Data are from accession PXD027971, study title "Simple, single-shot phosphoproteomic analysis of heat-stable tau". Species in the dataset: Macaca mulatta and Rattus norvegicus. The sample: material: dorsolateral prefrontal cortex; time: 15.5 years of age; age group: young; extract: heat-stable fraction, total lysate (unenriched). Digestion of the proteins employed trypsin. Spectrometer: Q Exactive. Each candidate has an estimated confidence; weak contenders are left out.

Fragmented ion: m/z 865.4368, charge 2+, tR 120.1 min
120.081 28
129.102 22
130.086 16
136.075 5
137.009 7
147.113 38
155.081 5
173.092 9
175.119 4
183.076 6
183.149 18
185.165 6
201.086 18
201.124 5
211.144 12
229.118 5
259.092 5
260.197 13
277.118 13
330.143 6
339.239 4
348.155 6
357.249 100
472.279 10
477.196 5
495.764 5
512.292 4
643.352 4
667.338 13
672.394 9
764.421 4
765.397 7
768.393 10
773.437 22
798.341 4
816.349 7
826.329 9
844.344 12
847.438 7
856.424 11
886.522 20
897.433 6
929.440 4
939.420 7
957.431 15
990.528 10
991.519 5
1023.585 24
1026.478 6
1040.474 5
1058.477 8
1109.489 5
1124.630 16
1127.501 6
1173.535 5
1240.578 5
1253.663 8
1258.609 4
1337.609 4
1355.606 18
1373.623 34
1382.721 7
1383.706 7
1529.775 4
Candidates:
1. EAFEETHLTSLDPLK (prob. 0.99)
Mods: none | Molecular formula: C77H120N18O27 | Precursor error: +1.2 ppm | Intensity explained: 84% | Species: Macaca mulatta | Precursor neutral mass: 1728.859 Da
Assignments:
  120.081 imm F
  129.102 y1-H2O
  130.086 y1-NH3
  147.113 y1
  173.092 a2
  183.076 b2-H2O
  183.149 int PL-CO
  201.086 b2
  201.124 int SL
  211.144 int PL
  229.118 int LD
  259.092 int EE
  260.197 y2
  277.118 int FE
  330.143 b3-H2O
  339.239 y3-H2O
  348.155 b3
  357.249 y3
  472.279 y4
  477.196 b4
  512.292 y9++
  672.394 y6
  765.397 y13++
  773.437 y7
  816.349 a7
  826.329 b7-H2O
  844.344 b7
  856.424 p-H2O++
  886.522 y8
  929.440 a8
  939.420 b8-H2O
  957.431 b8
  1023.585 y9
  1040.474 b9-H2O
  1058.477 b9
  1124.630 y10
  1127.501 b10-H2O
  1240.578 b11-H2O
  1253.663 y11
  1258.609 b11
  1355.606 b12-H2O
  1373.623 b12
  1382.721 y12
  1529.775 y13